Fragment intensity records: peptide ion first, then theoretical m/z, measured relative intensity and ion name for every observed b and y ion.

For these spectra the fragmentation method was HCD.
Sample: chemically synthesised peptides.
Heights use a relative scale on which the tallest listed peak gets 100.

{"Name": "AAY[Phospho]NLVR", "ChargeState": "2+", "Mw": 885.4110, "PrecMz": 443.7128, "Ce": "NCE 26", "peak_list": [[143.081, 28, "b2"], [175.119, 26, "y1"], [274.187, 21, "y2"], [386.111, 10, "b3"], [387.271, 12, "y3"], [408.194, 63, "y6 2+"], [500.154, 5, "b4"], [501.314, 29, "y4"], [613.238, 7, "b5"], [744.344, 100, "y5"], [815.381, 27, "y6"]]}

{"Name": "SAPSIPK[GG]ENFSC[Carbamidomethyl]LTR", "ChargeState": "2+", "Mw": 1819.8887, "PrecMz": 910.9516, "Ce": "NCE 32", "peak_list": [[159.076, 1, "b2"], [175.119, 3, "y1"], [256.129, 2, "b3"], [276.167, 2, "y2"], [343.161, 5, "b4"], [389.251, 1, "y3"], [456.245, 1, "b5"], [549.281, 2, "y4"], [634.806, 3, "y9 2+"], [636.313, 4, "y5"], [683.333, 83, "y10 2+"], [739.875, 7, "y11 2+"], [783.382, 4, "y6"], [831.917, 7, "y13 2+"], [897.425, 10, "y7"], [1026.467, 15, "y8"], [1268.605, 7, "y9"], [1365.658, 100, "y10"], [1478.742, 3, "y11"], [1565.774, 3, "y12"], [1662.827, 1, "y13"]]}

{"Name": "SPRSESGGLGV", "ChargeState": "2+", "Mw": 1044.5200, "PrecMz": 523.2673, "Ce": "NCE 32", "peak_list": [[118.086, 23, "y1"], [175.108, 64, "y2"], [185.092, 6, "b2"], [288.192, 4, "y3"], [341.193, 2, "b3"], [379.675, 7, "b8 2+"], [428.225, 1, "b4"], [436.217, 3, "b9 2+"], [464.728, 4, "b10 2+"], [479.751, 4, "y10 2+"], [557.268, 9, "b5"], [644.300, 6, "b6"], [701.321, 10, "b7"], [758.343, 100, "b8"], [861.442, 6, "y9"], [871.427, 75, "b9"], [928.448, 41, "b10"]]}

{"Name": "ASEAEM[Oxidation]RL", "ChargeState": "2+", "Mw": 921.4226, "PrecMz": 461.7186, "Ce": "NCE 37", "peak_list": [[159.076, 41, "b2"], [282.644, 1, "y4 2+"], [288.119, 13, "b3"], [288.203, 23, "y2"], [318.163, 6, "y5 2+"], [435.238, 42, "y3"], [564.281, 49, "y4"], [635.318, 100, "y5"], [764.361, 31, "y6"], [851.393, 11, "y7"]]}

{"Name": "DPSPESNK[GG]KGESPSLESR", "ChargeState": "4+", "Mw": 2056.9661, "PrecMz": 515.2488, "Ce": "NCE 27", "peak_list": [[175.119, 5, "y1"], [213.087, 34, "b2"], [252.642, 11, "y4 2+"], [262.151, 33, "y2"], [300.119, 30, "b3"], [344.685, 40, "y6 2+"], [388.201, 5, "y7 2+"], [391.194, 100, "y3"], [489.895, 5, "b13 3+"], [504.278, 82, "y4"], [511.594, 3, "y13 3+"], [518.906, 6, "b14 3+"], [526.214, 4, "b5"], [545.280, 5, "y10 2+"], [586.959, 54, "y15 3+"], [591.310, 56, "y5"], [615.969, 35, "y16 3+"], [642.297, 4, "b11 2+"], [648.320, 3, "y17 3+"], [685.813, 33, "b12 2+"], [688.362, 20, "y6"], [766.887, 10, "y13 2+"], [775.394, 4, "y7"], [777.855, 34, "b14 2+"], [831.408, 9, "y14 2+"], [879.934, 4, "y15 2+"]]}

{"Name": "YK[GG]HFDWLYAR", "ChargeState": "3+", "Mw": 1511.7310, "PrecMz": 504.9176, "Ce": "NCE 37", "peak_list": [[136.074, 60, "immonium Y"], [175.119, 32, "y1"], [246.156, 16, "y2"], [261.655, 1, "y4 2+"], [403.185, 3, "b5 2+"], [406.208, 3, "b2"], [409.219, 100, "y3"], [522.303, 53, "y4"], [543.267, 8, "b3"], [554.272, 17, "y8 2+"], [690.336, 2, "b4"], [708.383, 37, "y5"], [805.363, 6, "b5"], [823.410, 21, "y6"], [970.478, 22, "y7"], [991.442, 2, "b6"], [1107.537, 8, "y8"]]}

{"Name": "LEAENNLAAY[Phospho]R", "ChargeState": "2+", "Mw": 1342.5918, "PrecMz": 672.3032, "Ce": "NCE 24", "peak_list": [[175.119, 12, "y1"], [243.134, 63, "b2"], [314.171, 25, "b3"], [418.149, 24, "y2"], [443.214, 15, "b4"], [451.200, 2, "y7 2+"], [489.186, 49, "y3"], [551.240, 59, "y9 2+"], [557.257, 7, "b5"], [560.223, 100, "y4"], [615.761, 14, "y10 2+"], [671.299, 9, "b6"], [673.307, 39, "y5"], [784.384, 12, "b7"], [787.350, 34, "y6"], [855.421, 6, "b8"], [901.393, 50, "y7"], [1030.435, 28, "y8"], [1101.472, 83, "y9"]]}